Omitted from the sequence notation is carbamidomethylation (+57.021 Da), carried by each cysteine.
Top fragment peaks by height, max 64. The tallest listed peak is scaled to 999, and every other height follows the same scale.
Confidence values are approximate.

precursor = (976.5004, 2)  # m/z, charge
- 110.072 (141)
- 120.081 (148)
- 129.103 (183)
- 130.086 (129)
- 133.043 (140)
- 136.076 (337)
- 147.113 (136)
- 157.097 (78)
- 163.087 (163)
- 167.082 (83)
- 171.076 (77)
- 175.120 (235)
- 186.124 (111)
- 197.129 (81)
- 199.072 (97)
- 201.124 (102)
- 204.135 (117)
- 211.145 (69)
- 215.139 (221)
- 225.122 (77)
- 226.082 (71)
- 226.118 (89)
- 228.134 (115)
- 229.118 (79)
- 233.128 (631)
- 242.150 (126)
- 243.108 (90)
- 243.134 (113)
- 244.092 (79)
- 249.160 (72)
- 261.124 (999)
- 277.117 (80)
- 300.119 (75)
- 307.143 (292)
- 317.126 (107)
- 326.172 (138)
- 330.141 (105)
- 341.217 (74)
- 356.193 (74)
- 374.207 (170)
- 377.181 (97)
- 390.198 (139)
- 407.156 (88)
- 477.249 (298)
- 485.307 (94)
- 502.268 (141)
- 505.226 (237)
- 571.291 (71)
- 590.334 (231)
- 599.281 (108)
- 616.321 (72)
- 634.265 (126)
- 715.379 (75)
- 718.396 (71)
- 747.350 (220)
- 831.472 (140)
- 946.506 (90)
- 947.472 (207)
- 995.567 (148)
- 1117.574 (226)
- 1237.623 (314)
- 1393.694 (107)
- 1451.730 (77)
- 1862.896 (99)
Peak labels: b2 261.12; a2 233.13; Y immonium 136.08; y10 1237.62; y4 477.25; y2 307.14; y5 590.33; y1-H2O 129.10; b3 374.21; b4 502.27; C(cam) immonium 133.04; y7 831.47; y1 147.11; y1-NH3 130.09; int(IQ) 242.15; b5-NH3 599.28; int(DL-CO) 201.12; int(NVY) 377.18; int(QN) 243.11; y8 946.51; int(YQD) 407.16; int(DL) 229.12; int(QD) 244.09; b6 715.38; b3-H2O 356.19; y6 718.40
Shortlist:
* PYIQNVYQDLQLGLCK: firm
Elemental formula: C88H138N22O26S | Matched intensity: 53% | Bond coverage: 11 of 15 | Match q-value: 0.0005 | Source protein: BRISC and BRCA1-A complex member 2 (LOC126911969, A0A2H1VI71) | Protein positions: 18-33 | Taxon: Spodoptera frugiperda | Measured neutral mass: 1950.986 Da

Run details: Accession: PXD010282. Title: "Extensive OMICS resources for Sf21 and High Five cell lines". The study's record names Spodoptera frugiperda and Trichoplusia ni. Recorded for this sample: strain: Sf21; material: cells; extract: tryptic peptides, high pH reversed-phase prefractionated; method: MaxQuant Andromeda peak list, HCD FTMS. The digesting enzyme was trypsin. Fragment peaks have been charge-reduced to 1+ wherever their charge could be determined.